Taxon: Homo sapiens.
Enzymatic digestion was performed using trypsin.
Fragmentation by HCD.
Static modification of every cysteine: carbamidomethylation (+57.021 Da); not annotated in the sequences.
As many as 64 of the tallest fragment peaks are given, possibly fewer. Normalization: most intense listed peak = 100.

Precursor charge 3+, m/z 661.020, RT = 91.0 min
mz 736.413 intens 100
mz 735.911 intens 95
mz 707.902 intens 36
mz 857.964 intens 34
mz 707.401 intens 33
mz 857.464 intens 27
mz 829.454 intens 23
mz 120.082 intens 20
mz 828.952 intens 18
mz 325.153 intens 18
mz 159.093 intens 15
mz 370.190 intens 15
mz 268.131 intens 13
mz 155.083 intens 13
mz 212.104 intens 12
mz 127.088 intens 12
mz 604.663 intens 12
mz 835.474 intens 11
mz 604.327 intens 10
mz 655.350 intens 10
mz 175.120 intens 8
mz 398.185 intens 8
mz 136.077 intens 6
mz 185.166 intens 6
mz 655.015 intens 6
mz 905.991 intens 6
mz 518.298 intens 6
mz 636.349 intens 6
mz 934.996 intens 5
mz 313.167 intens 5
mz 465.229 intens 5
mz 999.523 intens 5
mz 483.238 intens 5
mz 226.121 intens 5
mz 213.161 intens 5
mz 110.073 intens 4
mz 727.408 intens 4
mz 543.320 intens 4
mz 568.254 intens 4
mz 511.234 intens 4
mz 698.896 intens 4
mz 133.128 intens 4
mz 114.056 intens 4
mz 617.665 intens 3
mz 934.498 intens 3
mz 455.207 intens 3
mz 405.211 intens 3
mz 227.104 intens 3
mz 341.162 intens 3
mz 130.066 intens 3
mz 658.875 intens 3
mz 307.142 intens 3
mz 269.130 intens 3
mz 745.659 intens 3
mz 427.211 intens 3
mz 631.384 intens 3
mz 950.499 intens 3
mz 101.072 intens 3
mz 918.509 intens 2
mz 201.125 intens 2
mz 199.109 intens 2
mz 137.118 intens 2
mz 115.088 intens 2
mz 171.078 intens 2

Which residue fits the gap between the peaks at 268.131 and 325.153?
Here the gap is 57.022, a match for glycine (G) with its residue mass of 57.021.

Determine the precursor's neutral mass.
1980.038 Da = 3 × (m/z − 1.00728).

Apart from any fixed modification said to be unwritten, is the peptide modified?
Yes. Modification list: acetylation on the N-terminus.

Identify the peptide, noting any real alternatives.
{"[+42.0106]-AGPGWGPPRLDGFILTER": 0.99}

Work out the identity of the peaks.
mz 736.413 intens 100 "y13^2 13C"
mz 735.911 intens 95 "y13^2"
mz 707.902 intens 36 "y12^2 13C"
mz 857.964 intens 34 "y15^2 13C"
mz 707.401 intens 33 "y12^2"
mz 857.464 intens 27 "y15^2"
mz 829.454 intens 23 "y14^2 13C"
mz 120.082 intens 20 "immonium F"
mz 828.952 intens 18 "y14^2"
mz 325.153 intens 18 "b4"
mz 159.093 intens 15 "immonium W"
mz 370.190 intens 15 "n/a"
mz 268.131 intens 13 "b3"
mz 155.083 intens 13 "internal-GP"
mz 212.104 intens 12 "internal-GPG"
mz 127.088 intens 12 "internal-GP-CO"
mz 604.663 intens 12 "y16^3 13C"
mz 835.474 intens 11 "y7"
mz 604.327 intens 10 "y16^3"
mz 655.350 intens 10 "p-NH3^3"
mz 175.120 intens 8 "y1"
mz 398.185 intens 8 "internal-GPGW"
mz 136.077 intens 6 "n/a"
mz 185.166 intens 6 "n/a"
mz 655.015 intens 6 "p-H2O^3"
mz 905.991 intens 6 "y16^2"
mz 518.298 intens 6 "y4"
mz 636.349 intens 6 "internal-PPRLDG"
mz 934.996 intens 5 "y17^2 13C"
mz 313.167 intens 5 "n/a"
mz 465.229 intens 5 "n/a"
mz 999.523 intens 5 "n/a"
mz 483.238 intens 5 "a5"
mz 226.121 intens 5 "n/a"
mz 213.161 intens 5 "n/a"
mz 110.073 intens 4 "n/a"
mz 727.408 intens 4 "n/a"
mz 543.320 intens 4 "n/a"
mz 568.254 intens 4 "b6"
mz 511.234 intens 4 "b5"
mz 698.896 intens 4 "n/a"
mz 133.128 intens 4 "n/a"
mz 114.056 intens 4 "b1"
mz 617.665 intens 3 "n/a"
mz 934.498 intens 3 "y17^2"
mz 455.207 intens 3 "n/a"
mz 405.211 intens 3 "y3"
mz 227.104 intens 3 "n/a"
mz 341.162 intens 3 "internal-PGW"
mz 130.066 intens 3 "n/a"
mz 658.875 intens 3 "y11^2"
mz 307.142 intens 3 "b4-H2O"
mz 269.130 intens 3 "n/a"
mz 745.659 intens 3 "n/a"
mz 427.211 intens 3 "n/a"
mz 631.384 intens 3 "y5"
mz 950.499 intens 3 "y8"
mz 101.072 intens 3 "n/a"
mz 918.509 intens 2 "n/a"
mz 201.125 intens 2 "n/a"
mz 199.109 intens 2 "n/a"
mz 137.118 intens 2 "n/a"
mz 115.088 intens 2 "n/a"
mz 171.078 intens 2 "b2"